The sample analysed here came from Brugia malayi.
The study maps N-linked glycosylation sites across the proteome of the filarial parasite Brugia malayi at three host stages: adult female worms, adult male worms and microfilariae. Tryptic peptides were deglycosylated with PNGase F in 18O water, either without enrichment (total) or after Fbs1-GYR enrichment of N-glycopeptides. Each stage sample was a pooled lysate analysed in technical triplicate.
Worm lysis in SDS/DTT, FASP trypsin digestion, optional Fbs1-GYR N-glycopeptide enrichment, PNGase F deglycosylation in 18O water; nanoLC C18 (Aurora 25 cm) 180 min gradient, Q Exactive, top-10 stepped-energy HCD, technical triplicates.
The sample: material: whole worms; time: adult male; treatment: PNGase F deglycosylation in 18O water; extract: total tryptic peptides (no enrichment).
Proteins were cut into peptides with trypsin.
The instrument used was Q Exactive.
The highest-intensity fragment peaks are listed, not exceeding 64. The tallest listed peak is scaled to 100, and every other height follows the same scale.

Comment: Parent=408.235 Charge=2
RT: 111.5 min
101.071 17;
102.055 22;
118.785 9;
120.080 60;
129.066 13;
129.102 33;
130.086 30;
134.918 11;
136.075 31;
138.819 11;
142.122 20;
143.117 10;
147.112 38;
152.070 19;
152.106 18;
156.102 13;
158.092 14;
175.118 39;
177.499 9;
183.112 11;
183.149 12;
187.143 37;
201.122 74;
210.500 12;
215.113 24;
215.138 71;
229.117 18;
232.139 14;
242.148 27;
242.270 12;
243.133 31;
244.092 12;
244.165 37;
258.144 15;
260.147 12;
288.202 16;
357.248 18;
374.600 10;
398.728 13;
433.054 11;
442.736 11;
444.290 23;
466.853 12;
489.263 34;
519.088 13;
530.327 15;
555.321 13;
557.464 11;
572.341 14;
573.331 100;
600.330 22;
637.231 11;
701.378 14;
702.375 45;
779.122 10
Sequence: IEEVIGR
Posterior probability: 0.90
Competing matches: nothing close
Modified residues: none; Theoretical neutral mass: 814.4549 Da; Explained intensity: 32%; From protein: BMA-SRAP-1 (Bma-srap-1, A0A4E9FCR9); Position in protein: 1686-1692
Assignments: y_5 at 573.331, a_2 at 215.138, y_6 at 702.375, y_1 at 175.118, b_2 at 243.133, y_2-NH3 at 215.113, y_4 at 444.290, imm. E at 102.055, y_1-NH3 at 158.092, y_2 at 232.139, y_5-H2O at 555.321